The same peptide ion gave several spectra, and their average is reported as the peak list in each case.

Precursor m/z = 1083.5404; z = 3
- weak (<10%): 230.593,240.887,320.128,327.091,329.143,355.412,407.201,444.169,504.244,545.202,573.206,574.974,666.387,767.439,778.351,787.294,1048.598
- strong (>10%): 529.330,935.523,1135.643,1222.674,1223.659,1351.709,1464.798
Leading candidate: GGVDDEMTLSAYITM[Oxidation]ALLESSLPATHPVVSK
Estimated confidence: favoured
Could also be: GGVDDEM[Oxidation]TLSAYITMALLESSLPATHPVVSK, outside chance
These differ only in where the modification sits.
Marked peaks under the best match:
m/z 320.128: int TM[Oxidation]A
m/z 329.143: b4
m/z 407.201: int PATH
m/z 444.169: b5
m/z 504.244: int PATHP
m/z 529.330: y5
m/z 573.206: b6
m/z 666.387: y6
m/z 767.439: y7
m/z 787.294: b8-H2O
m/z 935.523: y9
m/z 1048.598: y10
m/z 1135.643: y11
m/z 1222.674: y12
m/z 1223.659: y12 M+1
m/z 1351.709: y13
m/z 1464.798: y14

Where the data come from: The sample comes from Mus musculus. The experiment used HCD for fragmentation.